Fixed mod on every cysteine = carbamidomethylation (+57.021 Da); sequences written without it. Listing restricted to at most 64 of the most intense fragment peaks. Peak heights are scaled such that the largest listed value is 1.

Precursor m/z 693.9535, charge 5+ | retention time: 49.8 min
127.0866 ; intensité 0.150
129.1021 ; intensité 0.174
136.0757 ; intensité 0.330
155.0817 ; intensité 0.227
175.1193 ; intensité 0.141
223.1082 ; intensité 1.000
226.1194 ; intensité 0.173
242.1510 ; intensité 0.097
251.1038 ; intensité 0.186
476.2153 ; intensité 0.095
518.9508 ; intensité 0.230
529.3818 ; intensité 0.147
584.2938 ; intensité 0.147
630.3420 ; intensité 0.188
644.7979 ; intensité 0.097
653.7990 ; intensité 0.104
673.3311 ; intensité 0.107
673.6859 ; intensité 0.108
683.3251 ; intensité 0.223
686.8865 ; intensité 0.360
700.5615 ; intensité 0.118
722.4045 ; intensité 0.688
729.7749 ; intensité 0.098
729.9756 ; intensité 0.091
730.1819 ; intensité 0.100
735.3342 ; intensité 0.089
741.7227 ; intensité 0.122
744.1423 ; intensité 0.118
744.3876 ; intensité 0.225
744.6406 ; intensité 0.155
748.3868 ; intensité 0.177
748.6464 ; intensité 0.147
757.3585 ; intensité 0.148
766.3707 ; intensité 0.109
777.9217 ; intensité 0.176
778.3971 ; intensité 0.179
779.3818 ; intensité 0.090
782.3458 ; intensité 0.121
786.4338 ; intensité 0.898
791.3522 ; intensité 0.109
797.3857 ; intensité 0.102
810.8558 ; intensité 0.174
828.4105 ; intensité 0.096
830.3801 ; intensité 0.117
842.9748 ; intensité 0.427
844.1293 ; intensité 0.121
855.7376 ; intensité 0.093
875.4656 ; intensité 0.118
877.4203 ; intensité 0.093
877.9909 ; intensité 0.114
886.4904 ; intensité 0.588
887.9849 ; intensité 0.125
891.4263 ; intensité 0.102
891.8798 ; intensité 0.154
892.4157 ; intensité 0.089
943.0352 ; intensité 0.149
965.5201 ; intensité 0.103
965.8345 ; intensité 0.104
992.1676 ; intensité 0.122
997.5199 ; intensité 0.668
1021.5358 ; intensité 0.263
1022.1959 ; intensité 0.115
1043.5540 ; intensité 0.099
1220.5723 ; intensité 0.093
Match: SYGPAPGAGHVQEESNLSLQALESRQDDILKR
P(correct): 0.90
PTMs: none | Elemental formula: C147H237N45O52 | Calculated mass: 3464.7284 Da | Precursor mass error: +0.8 ppm | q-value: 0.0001 | Protein match: Aminoacyl tRNA synthase complex-interacting multifunctional protein 2 (AIMP2, Q13155) | Residues: 34-65 | Measured neutral mass: 3464.731 Da | Residues whose order the peaks leave open: S1-Y2, G3-A5, P6-N16, E23-D28, I29-K31
Fragment annotation:
175.1193  y1
529.3818  y4
630.3420  y10^2+
686.8865  y11^2+
722.4045  y12^2+
786.4338  y13^2+
842.9748  y14^2+
886.4904  y15^2+
943.0352  y16^2+
997.5199  y27^3+
251.1038  b2
476.2153  b5
791.3522  b16^2+
777.9217  y13-NH3^2+
683.3251  b8-H2O
782.3458  b16-H2O^2+
223.1082  a2
127.0866  GP-CO internal
155.0817  GP internal
226.1194  GPA internal
242.1510  LQ internal
136.0757  Imm-Y

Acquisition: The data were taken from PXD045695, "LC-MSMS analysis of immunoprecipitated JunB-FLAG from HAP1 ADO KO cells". Species of origin: Homo sapiens. The study asks whether N-terminal cysteine proteins are acetylated by NatA or oxidised by the oxygen-sensing enzyme ADO. Here, FLAG-tagged JunB was immunoprecipitated from ADO knockout HAP1 cells treated with control siRNA or siRNA against NAA10 or NAA20, with two biological replicates each. The JunB N-terminal acetylation status was then determined by LC-MS/MS. Sample details: strain: HAP1; material: cells; genotype: ADO knockout, transfected with JUNB-FLAG plasmid; health: chronic myelogenous leukemia derived cell line; treatment: non-targeting control siRNA; dose: 25 nM siRNA; medium: IMDM; extract: JUNB-FLAG immunoprecipitation (Flag-Trap), Arg-C digest. The spectra come from Orbitrap Eclipse, and fragmentation was by HCD.